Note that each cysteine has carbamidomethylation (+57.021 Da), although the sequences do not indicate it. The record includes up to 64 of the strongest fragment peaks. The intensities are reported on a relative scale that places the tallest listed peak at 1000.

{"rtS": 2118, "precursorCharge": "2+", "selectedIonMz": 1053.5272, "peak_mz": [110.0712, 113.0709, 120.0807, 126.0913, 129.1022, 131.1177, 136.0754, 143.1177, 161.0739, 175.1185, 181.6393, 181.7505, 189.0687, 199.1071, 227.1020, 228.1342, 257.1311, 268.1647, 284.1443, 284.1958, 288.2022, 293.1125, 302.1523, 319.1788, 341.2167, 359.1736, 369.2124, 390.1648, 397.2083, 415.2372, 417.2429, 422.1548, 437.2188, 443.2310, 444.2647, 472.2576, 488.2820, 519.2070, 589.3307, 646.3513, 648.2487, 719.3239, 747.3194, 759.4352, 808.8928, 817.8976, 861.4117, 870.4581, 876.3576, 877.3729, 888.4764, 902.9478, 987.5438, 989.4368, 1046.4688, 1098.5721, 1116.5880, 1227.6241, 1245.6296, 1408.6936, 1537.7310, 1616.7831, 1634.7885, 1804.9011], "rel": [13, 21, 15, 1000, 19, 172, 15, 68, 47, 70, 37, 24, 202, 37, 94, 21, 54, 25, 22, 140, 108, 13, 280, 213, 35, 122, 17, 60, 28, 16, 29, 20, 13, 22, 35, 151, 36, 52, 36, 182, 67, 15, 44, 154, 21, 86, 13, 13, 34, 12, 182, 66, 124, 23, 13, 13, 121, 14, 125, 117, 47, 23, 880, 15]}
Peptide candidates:
  GMLK(+42.01)PEYEEVELGTAEIR (almost certain)
Calculated monoisotopic mass: 2105.0351 Da; Matched intensity: 85%; Backbone bonds with an ion: 16 of 17; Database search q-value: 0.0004; Protein: Translation initiation factor IF-2 (infB, Q8CJQ8); Position in protein: 928-945; Taxon: Streptomyces coelicolor
Ions assigned: 126.0913 = immonium K(ac)-NH3 | 136.0754 = immonium Y | 143.1177 = immonium K(ac) | 161.0739 = a2 | 175.1185 = y1 | 189.0687 = b2 | 199.1071 = internal-PE-CO | 227.1020 = internal-PE | 268.1647 = internal-K(+42.01)P | 284.1443 = b3-H2O | 284.1958 = internal-LK(+42.01) | 288.2022 = y2 | 293.1125 = internal-EY | 302.1523 = b3 | 390.1648 = internal-PEY | 397.2083 = internal-K(+42.01)PE | 415.2372 = internal-MLK(+42.01) | 417.2429 = y3 | 422.1548 = internal-EYE | 444.2647 = a4 | 472.2576 = b4 | 488.2820 = y4 | 519.2070 = internal-PEYE | 589.3307 = y5 | 646.3513 = y6 | 648.2487 = internal-PEYEE | 747.3194 = internal-PEYEEV | 759.4352 = y7 | 808.8928 = y14-H2O^2+ | 817.8976 = y14^2+ | 861.4117 = b7 | 870.4581 = y8-H2O | 888.4764 = y8 | 902.9478 = y15^2+ | 987.5438 = y9 | 1098.5721 = y10-H2O | 1116.5880 = y10 | 1227.6241 = y11-H2O | 1245.6296 = y11 | 1408.6936 = y12 | 1537.7310 = y13 | 1616.7831 = y14-H2O | 1634.7885 = y14 | 1804.9011 = y15

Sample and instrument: The sample was sourced from Streptomyces coelicolor. Experimental condition: strain: M145; material: mycelium cells; medium: TSB with 50 mM glucose; time: log phase, 2 days. Enzyme: trypsin. Acquisition: HCD on Q Exactive HF-X.